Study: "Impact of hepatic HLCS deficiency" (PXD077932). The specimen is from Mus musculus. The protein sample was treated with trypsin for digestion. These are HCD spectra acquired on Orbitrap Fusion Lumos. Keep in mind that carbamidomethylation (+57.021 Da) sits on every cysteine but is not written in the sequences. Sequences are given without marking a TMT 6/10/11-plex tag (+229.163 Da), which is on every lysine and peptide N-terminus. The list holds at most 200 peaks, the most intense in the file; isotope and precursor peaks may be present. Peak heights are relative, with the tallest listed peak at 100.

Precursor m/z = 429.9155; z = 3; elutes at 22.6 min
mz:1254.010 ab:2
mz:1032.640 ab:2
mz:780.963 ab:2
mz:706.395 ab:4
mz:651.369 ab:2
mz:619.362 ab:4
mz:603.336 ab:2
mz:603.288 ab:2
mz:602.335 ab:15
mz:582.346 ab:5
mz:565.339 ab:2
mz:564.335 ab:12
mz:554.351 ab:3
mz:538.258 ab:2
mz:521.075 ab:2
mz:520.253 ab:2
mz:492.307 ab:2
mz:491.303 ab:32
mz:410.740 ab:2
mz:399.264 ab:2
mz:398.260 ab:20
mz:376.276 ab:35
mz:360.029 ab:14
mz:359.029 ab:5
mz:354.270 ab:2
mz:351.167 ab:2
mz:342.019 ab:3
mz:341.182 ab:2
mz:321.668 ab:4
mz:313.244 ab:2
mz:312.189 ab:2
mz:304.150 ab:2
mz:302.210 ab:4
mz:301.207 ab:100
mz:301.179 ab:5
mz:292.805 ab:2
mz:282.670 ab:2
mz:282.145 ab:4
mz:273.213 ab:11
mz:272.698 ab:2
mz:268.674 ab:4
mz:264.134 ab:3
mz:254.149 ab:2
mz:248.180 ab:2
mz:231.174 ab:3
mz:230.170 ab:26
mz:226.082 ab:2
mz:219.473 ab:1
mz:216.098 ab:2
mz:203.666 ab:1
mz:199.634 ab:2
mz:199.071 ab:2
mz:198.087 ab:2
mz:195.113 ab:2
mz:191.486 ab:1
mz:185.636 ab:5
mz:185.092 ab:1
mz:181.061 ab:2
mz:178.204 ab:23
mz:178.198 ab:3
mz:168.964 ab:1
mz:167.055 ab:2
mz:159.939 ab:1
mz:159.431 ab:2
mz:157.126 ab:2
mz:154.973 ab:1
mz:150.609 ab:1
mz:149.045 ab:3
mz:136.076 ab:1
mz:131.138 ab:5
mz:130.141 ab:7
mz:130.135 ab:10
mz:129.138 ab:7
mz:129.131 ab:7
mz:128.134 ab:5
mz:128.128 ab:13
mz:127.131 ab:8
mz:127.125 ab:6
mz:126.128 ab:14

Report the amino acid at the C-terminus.
K, lysine.

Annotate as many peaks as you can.
376.276 → y1 +K
491.303 → y2 +D
619.362 → y3 +Q
706.395 → y4 +S
301.207 → b1 +A
398.260 → b2 +P
582.346 → b4 +PS
602.335 → y3-NH3
301.179 → y3-H2O^2
564.335 → b4-H2O
651.369 → b5-H2O
273.213 → a1
554.351 → a4
185.092 → internal-PS
195.113 → internal-PP
198.087 → internal-SQ-H2O
216.098 → internal-SQ
264.134 → internal-PPS-H2O
282.145 → internal-PPS
230.170 → tag ion
126.128 → reporter
127.125 → reporter
127.131 → reporter
128.128 → reporter
128.134 → reporter
129.131 → reporter
129.138 → reporter
130.135 → reporter
130.141 → reporter
131.138 → reporter
231.174 → tag ion 13C
302.210 → b1 13C
399.264 → b2 13C
492.307 → y2 13C
565.339 → b4-H2O 13C
603.336 → y3-NH3 13C

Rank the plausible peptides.
APPSSQDK
Confidence: high, 99%
Next best: none found

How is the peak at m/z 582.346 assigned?
What appears at m/z 582.346 is b4, namely the first 4 residues (APPS), charge 1+.